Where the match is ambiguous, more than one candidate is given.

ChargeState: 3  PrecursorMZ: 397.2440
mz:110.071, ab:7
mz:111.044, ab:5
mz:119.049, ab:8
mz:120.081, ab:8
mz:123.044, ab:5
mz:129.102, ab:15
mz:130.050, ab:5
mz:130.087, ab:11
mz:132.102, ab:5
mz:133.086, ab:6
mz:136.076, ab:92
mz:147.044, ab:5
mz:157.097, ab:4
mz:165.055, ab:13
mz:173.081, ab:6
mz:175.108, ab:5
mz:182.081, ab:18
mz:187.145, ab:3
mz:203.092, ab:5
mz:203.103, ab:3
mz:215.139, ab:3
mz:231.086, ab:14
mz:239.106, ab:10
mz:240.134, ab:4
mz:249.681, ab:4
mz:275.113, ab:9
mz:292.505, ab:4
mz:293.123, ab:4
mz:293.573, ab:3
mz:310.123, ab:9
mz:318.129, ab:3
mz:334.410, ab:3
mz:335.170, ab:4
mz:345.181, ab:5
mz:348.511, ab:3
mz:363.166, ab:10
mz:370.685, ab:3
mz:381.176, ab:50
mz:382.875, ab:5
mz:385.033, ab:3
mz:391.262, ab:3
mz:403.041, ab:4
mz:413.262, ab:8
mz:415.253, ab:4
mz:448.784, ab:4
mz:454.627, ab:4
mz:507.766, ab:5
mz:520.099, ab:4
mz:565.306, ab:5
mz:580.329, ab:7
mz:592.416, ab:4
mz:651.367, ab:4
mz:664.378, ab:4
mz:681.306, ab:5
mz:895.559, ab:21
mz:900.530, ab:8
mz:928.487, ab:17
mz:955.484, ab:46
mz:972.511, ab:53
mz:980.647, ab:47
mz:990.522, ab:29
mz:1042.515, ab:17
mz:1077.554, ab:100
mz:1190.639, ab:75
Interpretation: RQKLVRNIY
How sure: confident, 99%
PTMs: none
Theoretical neutral mass: 1188.7091 Da
Explained intensity: 18%
Observed mass: 1188.710 Da
Labelled peaks: Y immonium (136.08); y1 (182.08); b6^2 (391.26); b3 (413.26); y4 (565.31); y5 (664.38); b7 (895.56)

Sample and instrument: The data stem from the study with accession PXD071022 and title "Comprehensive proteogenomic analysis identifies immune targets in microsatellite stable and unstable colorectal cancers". Species sampled: Homo sapiens. The sample: material: primary tumor tissue (colon); clinical group: colorectal adenocarcinoma; extract: HLA class I peptides (W6/32 immunoprecipitation). Digestion: none; peptides measured without protease treatment. Data acquired on Orbitrap Ascend.